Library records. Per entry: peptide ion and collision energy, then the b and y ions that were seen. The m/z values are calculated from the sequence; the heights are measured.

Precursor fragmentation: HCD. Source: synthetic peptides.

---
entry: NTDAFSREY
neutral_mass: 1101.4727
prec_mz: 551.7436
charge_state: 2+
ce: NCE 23
productMz: [182.081, 216.098, 311.124, 331.125, 396.685, 402.162, 461.207, 467.225, 494.722, 549.230, 554.257, 701.325, 772.362, 792.363, 887.389, 921.406, 988.437]
ab: [3086, 4997, 351, 3147, 193, 2563, 1125, 1037, 1209, 562, 6074, 7904, 5966, 1472, 9999, 1434, 646]
ann: ["y1+", "b2+", "y2+", "b3+", "b7++", "b4+", "b8++", "y3+", "y8++", "b5+", "y4+", "y5+", "y6+", "b7+", "y7+", "b8+", "y8+"]

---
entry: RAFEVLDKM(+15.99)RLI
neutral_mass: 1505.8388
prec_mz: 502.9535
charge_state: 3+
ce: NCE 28
productMz: [132.102, 228.146, 245.186, 252.632, 274.665, 302.166, 338.712, 358.708, 375.214, 396.226, 401.287, 416.222, 452.768, 480.269, 502.302, 504.257, 548.323, 553.787, 603.325, 631.837, 675.876, 676.417, 716.409, 791.444, 831.436, 904.528, 959.531]
ab: [461, 187, 292, 544, 113, 582, 5815, 411, 912, 3547, 867, 110, 3056, 133, 5156, 9999, 3325, 141, 9950, 294, 180, 1560, 2073, 3581, 2895, 942, 177]
ann: ["y1+", "b2+", "y2+", "b4++", "y4++", "b5++", "y5++", "b6++", "b3+", "y6++", "y3+", "b7++", "y7++", "b8++", "y8++", "b4+", "y4+", "b9++", "b5+", "b10++", "y11++", "y5+", "b6+", "y6+", "b7+", "y7+", "b8+"]

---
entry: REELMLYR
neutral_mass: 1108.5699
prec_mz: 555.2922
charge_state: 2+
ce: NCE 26
productMz: [175.119, 286.151, 415.194, 528.278, 659.318, 695.391, 772.402, 824.433, 935.466, 953.476]
ab: [9843, 998, 2910, 901, 4279, 4585, 9999, 3259, 9799, 6103]
ann: ["y1+", "b2+", "b3+", "b4+", "b5+", "y5+", "b6+", "y6+", "b7+", "y7+"]

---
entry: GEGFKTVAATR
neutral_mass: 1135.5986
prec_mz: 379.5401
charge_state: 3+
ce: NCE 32
productMz: [174.106, 175.119, 187.071, 209.624, 244.093, 276.167, 347.204, 373.730, 391.161, 418.241, 475.775, 517.309, 618.357, 620.304, 719.372, 746.452]
ab: [69, 2888, 2959, 118, 567, 2995, 5229, 1069, 290, 9999, 477, 4489, 8725, 1277, 232, 1739]
ann: ["y3++", "y1+", "b2+", "y4++", "b3+", "y2+", "y3+", "y7++", "b4+", "y4+", "y9++", "y5+", "y6+", "b6+", "b7+", "y7+"]

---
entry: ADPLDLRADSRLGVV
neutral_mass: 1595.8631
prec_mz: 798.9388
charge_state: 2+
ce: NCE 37
productMz: [118.086, 187.071, 217.155, 284.124, 387.260, 486.783, 512.235, 543.325, 600.838, 605.812, 630.393, 657.380, 705.907, 740.399, 745.420, 781.420, 816.457, 852.457, 967.484]
ab: [97, 73, 130, 195, 48, 175, 58, 5639, 223, 130, 2954, 106, 9999, 51, 260, 1595, 619, 230, 534]
ann: ["y1+", "b2+", "y2+", "b3+", "y4+", "y9++", "b5+", "y10++", "y11++", "b11++", "y6+", "y12++", "y13++", "b14++", "y7+", "b7+", "y8+", "b8+", "b9+"]

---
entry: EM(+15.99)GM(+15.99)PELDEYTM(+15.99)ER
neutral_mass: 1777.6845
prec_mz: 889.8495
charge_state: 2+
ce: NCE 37
productMz: [175.119, 277.085, 304.162, 334.107, 451.197, 481.142, 552.245, 578.195, 649.782, 715.308, 844.351, 959.378, 1072.462, 1201.504, 1298.557, 1502.614]
ab: [5424, 3701, 2167, 9999, 1284, 1084, 2262, 102, 1349, 2597, 3257, 3198, 3310, 1055, 6137, 193]
ann: ["y1+", "b2+", "y2+", "b3+", "y3+", "b4+", "y4+", "b5+", "y10++", "y5+", "y6+", "y7+", "y8+", "y9+", "y10+", "y12+"]

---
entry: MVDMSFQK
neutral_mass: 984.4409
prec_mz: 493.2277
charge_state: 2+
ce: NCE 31
productMz: [147.113, 231.116, 275.171, 346.143, 422.240, 509.272, 640.312, 755.339, 854.408]
ab: [674, 1648, 1672, 1013, 1042, 1786, 2242, 9999, 3613]
ann: ["y1+", "b2+", "y2+", "b3+", "y3+", "y4+", "y5+", "y6+", "y7+"]

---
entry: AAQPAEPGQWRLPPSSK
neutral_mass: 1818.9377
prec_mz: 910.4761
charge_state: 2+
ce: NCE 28
productMz: [143.081, 147.113, 271.140, 368.193, 439.230, 515.282, 568.273, 626.844, 701.865, 775.410, 784.468, 839.439, 970.547, 1252.680, 1305.670, 1381.722, 1452.759, 1549.812]
ab: [629, 149, 1120, 238, 230, 2505, 1992, 850, 209, 9999, 300, 1147, 265, 5107, 1398, 626, 164, 2003]
ann: ["b2+", "y1+", "b3+", "b4+", "b5+", "y5+", "b6+", "y11++", "b13++", "y14++", "y7+", "y15++", "y8+", "y11+", "b12+", "y12+", "y13+", "y14+"]

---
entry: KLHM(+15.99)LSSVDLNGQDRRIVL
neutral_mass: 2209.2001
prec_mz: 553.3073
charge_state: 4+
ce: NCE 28
productMz: [132.102, 263.644, 320.186, 328.732, 363.702, 379.245, 407.218, 456.752, 478.785, 495.611, 514.266, 526.281, 535.807, 592.349, 611.328, 639.365, 649.862, 656.340, 657.014, 694.709, 699.397, 742.913, 786.429, 813.429, 842.971]
ab: [2076, 431, 1343, 852, 2337, 654, 1434, 718, 587, 293, 845, 729, 1795, 3718, 329, 406, 9999, 453, 643, 759, 3415, 5497, 3923, 732, 555]
ann: ["y1+", "b4++", "b5++", "y5++", "b6++", "b3+", "b7++", "b8++", "y8++", "y13+++", "b9++", "b4+", "y9++", "y10++", "y16+++", "b5+", "y11++", "b12++", "y17+++", "y18+++", "y12++", "y13++", "y14++", "b7+", "y15++"]

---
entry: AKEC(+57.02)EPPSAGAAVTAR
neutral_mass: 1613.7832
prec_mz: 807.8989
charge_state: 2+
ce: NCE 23
productMz: [200.139, 329.182, 347.204, 489.213, 499.275, 517.309, 618.255, 645.368, 708.333, 715.308, 900.490, 970.430, 997.543, 1126.585, 1286.616, 1415.658]
ab: [798, 795, 501, 623, 1030, 299, 5649, 884, 498, 509, 792, 370, 9999, 889, 1255, 868]
ann: ["b2+", "b3+", "y3+", "b4+", "y11++", "y5+", "b5+", "y7+", "y14++", "b6+", "y10+", "b9+", "y11+", "y12+", "y13+", "y14+"]

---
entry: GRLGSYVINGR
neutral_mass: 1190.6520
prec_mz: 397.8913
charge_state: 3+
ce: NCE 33
productMz: [175.119, 214.130, 232.140, 346.183, 459.267, 471.267, 558.336, 634.331, 733.399]
ab: [5229, 532, 929, 6284, 9999, 1806, 2386, 6035, 1413]
ann: ["y1+", "b2+", "y2+", "y3+", "y4+", "b5+", "y5+", "b6+", "b7+"]

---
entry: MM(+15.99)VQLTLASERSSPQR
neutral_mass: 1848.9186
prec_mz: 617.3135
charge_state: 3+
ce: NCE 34
productMz: [175.119, 279.083, 365.701, 378.152, 400.230, 487.262, 506.210, 509.257, 565.799, 574.294, 616.323, 672.865, 730.395, 736.894, 774.381, 786.429, 833.426, 859.946, 946.470, 991.495]
ab: [1599, 2663, 281, 806, 264, 219, 137, 400, 604, 282, 2905, 4165, 147, 6440, 121, 9999, 193, 654, 147, 264]
ann: ["y1+", "b2+", "y6++", "b3+", "y3+", "y4+", "b4+", "y9++", "y10++", "y5+", "y11++", "y12++", "y6+", "y13++", "b14++", "y14++", "b7+", "y15++", "y8+", "b9+"]

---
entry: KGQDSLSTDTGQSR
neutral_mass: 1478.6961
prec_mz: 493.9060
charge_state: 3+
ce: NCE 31
productMz: [175.119, 186.124, 258.624, 262.151, 274.643, 314.182, 358.682, 382.680, 390.210, 429.209, 447.231, 516.241, 517.243, 548.279, 629.325, 663.306, 716.357, 764.353, 851.385, 932.432]
ab: [1858, 490, 404, 1321, 1107, 1210, 828, 648, 1658, 1678, 9999, 5375, 1645, 8461, 5371, 6650, 2802, 2524, 1571, 1645]
ann: ["y1+", "b2+", "b5++", "y2+", "y5++", "b3+", "b7++", "y7++", "y3+", "b4+", "y4+", "b5+", "b10++", "y5+", "b6+", "y6+", "b7+", "y7+", "y8+", "b9+"]